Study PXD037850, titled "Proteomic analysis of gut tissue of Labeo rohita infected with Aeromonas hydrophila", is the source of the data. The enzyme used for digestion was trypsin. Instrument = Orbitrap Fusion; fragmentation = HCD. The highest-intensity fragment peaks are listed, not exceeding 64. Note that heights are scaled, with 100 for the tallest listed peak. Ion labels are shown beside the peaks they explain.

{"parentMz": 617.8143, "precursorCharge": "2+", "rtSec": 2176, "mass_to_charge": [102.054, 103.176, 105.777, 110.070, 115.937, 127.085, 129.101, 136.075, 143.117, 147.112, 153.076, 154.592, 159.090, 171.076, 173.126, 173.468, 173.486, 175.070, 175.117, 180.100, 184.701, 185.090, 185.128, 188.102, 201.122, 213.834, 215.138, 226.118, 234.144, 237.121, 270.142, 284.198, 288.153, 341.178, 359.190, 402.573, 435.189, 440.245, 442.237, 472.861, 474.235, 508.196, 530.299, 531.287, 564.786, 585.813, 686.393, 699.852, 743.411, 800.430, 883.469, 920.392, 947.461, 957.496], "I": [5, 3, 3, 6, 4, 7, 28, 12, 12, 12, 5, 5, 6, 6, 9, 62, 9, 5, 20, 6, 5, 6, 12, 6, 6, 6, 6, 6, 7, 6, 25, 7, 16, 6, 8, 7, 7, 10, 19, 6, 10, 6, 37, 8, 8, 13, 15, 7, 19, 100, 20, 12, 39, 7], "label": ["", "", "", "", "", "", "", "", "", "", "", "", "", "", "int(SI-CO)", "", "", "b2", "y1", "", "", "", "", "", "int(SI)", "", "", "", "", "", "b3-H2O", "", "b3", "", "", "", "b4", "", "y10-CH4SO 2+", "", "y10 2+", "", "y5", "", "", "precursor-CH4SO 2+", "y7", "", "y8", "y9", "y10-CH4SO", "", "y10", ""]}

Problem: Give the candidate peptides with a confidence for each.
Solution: {"SSIM(+15.99)GGGVGGQIR": "99%"}

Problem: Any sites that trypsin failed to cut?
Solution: Missed cleavages: none.